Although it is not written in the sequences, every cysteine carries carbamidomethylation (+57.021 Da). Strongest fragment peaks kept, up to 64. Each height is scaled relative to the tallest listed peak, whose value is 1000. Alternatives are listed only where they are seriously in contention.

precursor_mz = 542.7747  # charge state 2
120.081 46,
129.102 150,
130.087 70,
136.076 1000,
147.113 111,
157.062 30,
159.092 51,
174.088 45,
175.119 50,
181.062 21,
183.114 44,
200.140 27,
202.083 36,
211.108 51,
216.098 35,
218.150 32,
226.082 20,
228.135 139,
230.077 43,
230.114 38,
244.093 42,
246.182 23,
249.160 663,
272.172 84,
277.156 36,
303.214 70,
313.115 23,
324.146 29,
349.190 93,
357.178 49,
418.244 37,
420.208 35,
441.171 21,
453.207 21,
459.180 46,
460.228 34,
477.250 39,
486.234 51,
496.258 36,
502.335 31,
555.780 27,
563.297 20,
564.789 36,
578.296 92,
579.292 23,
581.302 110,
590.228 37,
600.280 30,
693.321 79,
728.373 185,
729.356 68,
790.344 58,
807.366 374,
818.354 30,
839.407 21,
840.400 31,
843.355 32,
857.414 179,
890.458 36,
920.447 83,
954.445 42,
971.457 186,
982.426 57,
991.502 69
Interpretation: INEFYDRK
Posterior probability: 0.99
Not ruled out: none
PTMs: none
Molecular formula: C49H73N13O15
Error: -0.1 ppm
Matched intensity: 49%
Residues the ladder does not order: none
Matched peaks:
| m/z | ion |
|---|---|
| 136.076 | imm(Y) |
| 971.457 | y7+ |
| 728.373 | y5+ |
| 857.414 | y6+ |
| 129.102 | y1-H2O+ |
| 228.135 | b2+ |
| 147.113 | y1+ |
| 581.302 | y4+ |
| 303.214 | y2+ |
| 130.087 | y1-NH3+ |
| 486.234 | y7++ |
| 211.108 | b2-NH3+ |
| 357.178 | b3+ |
| 120.081 | imm(F) |
| 244.093 | internal-NE |
| 418.244 | y3+ |
| 420.208 | y6-H2O++ |
| 216.098 | internal-NE-CO |
| 200.140 | a2+ |
| 839.407 | y6-H2O+ |
| 226.082 | internal-NE-H2O |
| 563.297 | y4-H2O+ |
Likely interfering peptide: YINDTQMAK (2+), giving y2+ 218.150, b2+ 277.156, y3+ 349.190, y4+ 477.250, y5+ 578.296, y6+ 693.321, y7+ 807.366, y8+ 920.447

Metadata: The digestion used trypsin. Data were collected on Q Exactive HF.